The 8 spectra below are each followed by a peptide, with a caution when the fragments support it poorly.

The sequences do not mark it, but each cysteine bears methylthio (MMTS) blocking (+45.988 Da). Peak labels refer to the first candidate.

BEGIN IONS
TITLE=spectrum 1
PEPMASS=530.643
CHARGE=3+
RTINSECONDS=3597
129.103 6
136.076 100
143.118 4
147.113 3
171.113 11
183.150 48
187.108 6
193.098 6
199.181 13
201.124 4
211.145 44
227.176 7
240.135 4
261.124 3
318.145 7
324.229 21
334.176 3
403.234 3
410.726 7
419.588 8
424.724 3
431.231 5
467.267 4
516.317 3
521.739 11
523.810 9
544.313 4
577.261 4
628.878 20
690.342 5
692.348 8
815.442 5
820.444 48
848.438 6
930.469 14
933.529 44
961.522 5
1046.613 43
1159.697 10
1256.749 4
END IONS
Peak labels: {"129.103": "y1-H2O", "136.076": "Imm-Y", "143.118": "a2", "147.113": "y1", "171.113": "b2", "183.150": "int. PI-CO", "187.108": "y2-NH3", "199.181": "int. II-CO", "211.145": "int. PI", "227.176": "int. II", "261.124": "int. YP", "318.145": "int. GYP", "324.229": "int. PII", "334.176": "b3", "403.234": "a4", "410.726": "y9++", "419.588": "y13+++", "431.231": "b4", "467.267": "y10++", "516.317": "a5", "523.810": "y11++", "544.313": "b5", "628.878": "y13++", "692.348": "y8", "820.444": "y9", "933.529": "y10", "1046.613": "y11", "1159.697": "y12", "1256.749": "y13"}
First choice: IGYPIIIKPT[Dehydrated]HGGGGK
Probability: 80%
Lower-ranked matches: none in contention
Precursor neutral mass: 1588.907 Da

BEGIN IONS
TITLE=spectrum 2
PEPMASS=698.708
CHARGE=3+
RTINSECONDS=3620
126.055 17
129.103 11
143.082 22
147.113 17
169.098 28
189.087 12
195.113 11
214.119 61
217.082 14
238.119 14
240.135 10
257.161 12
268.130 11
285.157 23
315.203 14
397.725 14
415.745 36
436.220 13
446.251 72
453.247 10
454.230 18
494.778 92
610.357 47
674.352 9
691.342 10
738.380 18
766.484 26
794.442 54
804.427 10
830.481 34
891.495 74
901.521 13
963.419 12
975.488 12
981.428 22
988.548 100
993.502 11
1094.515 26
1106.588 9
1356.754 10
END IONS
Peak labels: {"129.103": "y1-H2O", "147.113": "y1", "189.087": "a2", "217.082": "b2", "415.745": "y8++", "766.484": "y8-CH4SO", "830.481": "y8", "901.521": "y9", "963.419": "b10-H2O", "981.428": "b10", "1094.515": "b11"}
First choice: SETSSHPPGTIVAPM[Oxidation]AGLVVK
Probability: 85%
Lower-ranked matches: none in contention
Precursor neutral mass: 2093.102 Da
Cleavage: one end was not made by the enzyme
Stretches of unproven order: S1-E2, T3-T10, P14-V20

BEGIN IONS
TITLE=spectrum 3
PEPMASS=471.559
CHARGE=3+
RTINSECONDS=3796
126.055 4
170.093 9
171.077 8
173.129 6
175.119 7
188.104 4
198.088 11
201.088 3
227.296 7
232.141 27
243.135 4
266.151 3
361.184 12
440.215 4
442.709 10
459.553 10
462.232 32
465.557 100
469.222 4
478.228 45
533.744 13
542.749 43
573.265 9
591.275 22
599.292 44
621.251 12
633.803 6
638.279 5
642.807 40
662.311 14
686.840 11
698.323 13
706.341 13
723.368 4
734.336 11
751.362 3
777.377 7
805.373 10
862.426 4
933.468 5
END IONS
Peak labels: {"175.119": "y1", "188.104": "a2", "198.088": "b2-H2O", "201.088": "int. AE", "232.141": "y2", "361.184": "y3", "462.232": "y4", "465.557": "parent-H2O+++", "533.744": "y10-H2O++", "542.749": "y10++", "573.265": "y5-H2O", "591.275": "y5", "599.292": "y11++", "621.251": "b6-NH3", "633.803": "y12-H2O++", "638.279": "b6", "642.807": "y12++", "662.311": "y6", "723.368": "a7", "734.336": "b7-NH3", "751.362": "b7", "805.373": "b8-NH3", "862.426": "y8", "933.468": "y9"}
First choice: QSLEASLAETEGR, carrying a sodium ion in place of a proton (+21.982 Da) at an undetermined site
Probability: 90%
Lower-ranked matches: none in contention
Precursor neutral mass: 1411.655 Da

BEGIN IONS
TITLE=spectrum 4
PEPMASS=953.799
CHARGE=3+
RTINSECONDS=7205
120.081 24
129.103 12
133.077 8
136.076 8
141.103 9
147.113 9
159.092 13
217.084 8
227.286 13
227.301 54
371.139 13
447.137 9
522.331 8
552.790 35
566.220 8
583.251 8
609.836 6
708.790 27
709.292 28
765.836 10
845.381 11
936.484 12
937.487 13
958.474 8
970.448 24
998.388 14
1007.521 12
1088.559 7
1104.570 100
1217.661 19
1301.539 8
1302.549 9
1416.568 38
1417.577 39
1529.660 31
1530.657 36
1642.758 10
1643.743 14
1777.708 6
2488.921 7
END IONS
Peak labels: {"120.081": "Imm-F", "129.103": "y1-H2O", "136.076": "Imm-Y", "147.113": "y1", "159.092": "Imm-W", "217.084": "int. SE", "447.137": "int. SEDD", "522.331": "y4", "552.790": "y10++", "583.251": "int. PANGNE", "708.790": "b12++", "709.292": "b12++ iso1", "936.484": "y8", "937.487": "y8 iso1", "970.448": "b8", "1007.521": "y9", "1104.570": "y10", "1217.661": "y11", "1301.539": "b11", "1302.549": "b11 iso1", "1416.568": "b12", "1417.577": "b12 iso1", "1529.660": "b13", "1530.657": "b13 iso1", "1642.758": "b14"}
First choice: N[Deamidated]GFVWHDLSEDDLILPANGNEYVLK
Probability: 80%
Lower-ranked matches: none in contention
Precursor neutral mass: 2858.375 Da

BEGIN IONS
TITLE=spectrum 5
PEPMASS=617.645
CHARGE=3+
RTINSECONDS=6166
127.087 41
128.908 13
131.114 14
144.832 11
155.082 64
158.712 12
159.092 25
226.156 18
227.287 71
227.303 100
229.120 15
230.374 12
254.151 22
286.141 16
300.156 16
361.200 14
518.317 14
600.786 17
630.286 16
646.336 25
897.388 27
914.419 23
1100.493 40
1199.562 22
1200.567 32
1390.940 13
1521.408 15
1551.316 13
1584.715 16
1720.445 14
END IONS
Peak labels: {"127.087": "a2", "155.082": "b2", "159.092": "Imm-W", "226.156": "a3", "229.120": "int. ID", "254.151": "b3", "286.141": "int. DAV", "300.156": "int. IDA", "361.200": "y2", "646.336": "y5", "897.388": "y7-NH3", "914.419": "y7", "1100.493": "y8", "1199.562": "y9", "1200.567": "y9 iso1"}
First choice: GPVIDAVVWH[Oxidation]DGEVWR
Probability: 40%
Lower-ranked matches: none in contention
Precursor neutral mass: 1849.913 Da

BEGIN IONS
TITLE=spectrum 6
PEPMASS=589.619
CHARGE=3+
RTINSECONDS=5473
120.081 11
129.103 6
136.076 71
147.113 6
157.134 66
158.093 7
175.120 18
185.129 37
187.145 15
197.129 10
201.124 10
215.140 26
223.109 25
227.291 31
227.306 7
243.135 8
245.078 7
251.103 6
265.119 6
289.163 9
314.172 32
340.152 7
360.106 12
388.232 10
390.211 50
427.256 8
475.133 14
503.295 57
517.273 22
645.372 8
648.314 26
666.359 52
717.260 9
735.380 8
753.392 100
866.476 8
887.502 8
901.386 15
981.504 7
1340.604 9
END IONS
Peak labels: {"136.076": "Imm-Y", "157.134": "a2", "158.093": "y1-NH3", "175.120": "y1", "185.129": "b2", "187.145": "int. LT-CO", "197.129": "int. LT-H2O", "201.124": "int. IS", "215.140": "int. LT", "223.109": "int. SY-CO", "243.135": "int. IE", "245.078": "int. DE", "251.103": "int. SY", "289.163": "y2", "314.172": "b3", "360.106": "int. DDE", "390.211": "y3", "427.256": "b4", "475.133": "int. DDED", "503.295": "y4", "666.359": "y5", "735.380": "y6-H2O", "753.392": "y6", "866.476": "y7", "901.386": "b8", "981.504": "y8", "1340.604": "y11"}
First choice: AIEIDDEDISYLTNR
Probability: 99%
Lower-ranked matches: none in contention
Precursor neutral mass: 1765.835 Da
Cleavage: one end was not made by the enzyme
Stretches of unproven order: A1-I2, D5-E7

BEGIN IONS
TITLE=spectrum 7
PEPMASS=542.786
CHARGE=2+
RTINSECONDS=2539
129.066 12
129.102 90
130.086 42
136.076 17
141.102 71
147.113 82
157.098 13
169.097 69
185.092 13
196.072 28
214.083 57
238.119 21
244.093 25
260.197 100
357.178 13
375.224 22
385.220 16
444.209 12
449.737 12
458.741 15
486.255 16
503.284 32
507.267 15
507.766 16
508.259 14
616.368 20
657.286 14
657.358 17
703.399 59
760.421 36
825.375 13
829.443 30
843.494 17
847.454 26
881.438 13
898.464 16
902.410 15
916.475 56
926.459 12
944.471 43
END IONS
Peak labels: {"129.102": "y1-H2O", "130.086": "y1-NH3", "141.102": "a2", "147.113": "y1", "169.097": "b2", "196.072": "int. S[Dehydrated]SG-H2O", "214.083": "int. S[Dehydrated]SG", "238.119": "b3", "244.093": "int. QD", "260.197": "y2", "357.178": "int. IQD", "375.224": "y3", "444.209": "int. SIQD", "449.737": "y9-H2O++", "458.741": "y9++", "486.255": "y4-NH3", "503.284": "y4", "507.267": "y10++", "507.766": "y10++ iso1", "616.368": "y5", "703.399": "y6", "760.421": "y7", "825.375": "b9", "829.443": "y8-H2O", "847.454": "y8", "898.464": "y9-H2O", "916.475": "y9"}
First choice: APS[Dehydrated]SGSIQDLK
Probability: 55%
Lower-ranked matches: APSS[Dehydrated]GSIQDLK [35%]
Precursor neutral mass: 1083.557 Da

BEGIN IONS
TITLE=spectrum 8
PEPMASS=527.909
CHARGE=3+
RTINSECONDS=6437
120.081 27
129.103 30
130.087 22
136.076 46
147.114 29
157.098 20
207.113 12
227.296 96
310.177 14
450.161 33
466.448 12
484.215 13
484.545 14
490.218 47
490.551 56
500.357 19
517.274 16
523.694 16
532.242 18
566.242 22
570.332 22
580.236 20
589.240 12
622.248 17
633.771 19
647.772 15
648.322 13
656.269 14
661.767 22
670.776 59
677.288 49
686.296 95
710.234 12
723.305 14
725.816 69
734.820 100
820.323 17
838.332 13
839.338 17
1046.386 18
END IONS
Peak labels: {"120.081": "Imm-F", "129.103": "y1-H2O", "130.087": "y1-NH3", "136.076": "Imm-Y", "147.114": "y1", "310.177": "y2", "490.218": "y12+++", "490.551": "y12+++ iso1", "532.242": "int. PSFEA", "570.332": "y4", "633.771": "y10-H2O++", "677.288": "y11-H2O++", "686.296": "y11++", "723.305": "y5", "725.816": "y12-H2O++", "734.820": "y12++", "820.323": "y6-H2O", "838.332": "y6"}
First choice: IPSFEAVDDFLYK plus a calcium ion in place of two protons (+37.947 Da), site not determined
Probability: 90%
Lower-ranked matches: none in contention
Precursor neutral mass: 1580.705 Da

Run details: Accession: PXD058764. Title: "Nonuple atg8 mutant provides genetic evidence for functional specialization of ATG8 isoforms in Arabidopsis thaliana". Source species: Arabidopsis thaliana. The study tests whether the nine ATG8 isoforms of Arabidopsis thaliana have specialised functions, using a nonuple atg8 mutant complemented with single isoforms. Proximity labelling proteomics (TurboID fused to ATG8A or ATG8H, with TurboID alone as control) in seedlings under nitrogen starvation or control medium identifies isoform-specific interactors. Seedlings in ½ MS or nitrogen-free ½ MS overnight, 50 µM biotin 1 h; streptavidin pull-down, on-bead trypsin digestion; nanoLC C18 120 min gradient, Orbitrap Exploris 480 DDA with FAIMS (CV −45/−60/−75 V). Sample conditions: strain: Col-0; material: seedlings, 7-day-old; extract: streptavidin pull-down of biotinylated proteins, on-bead trypsin digest. The sample was digested using trypsin. Precursors were fragmented using HCD; instrument: Orbitrap Exploris 480.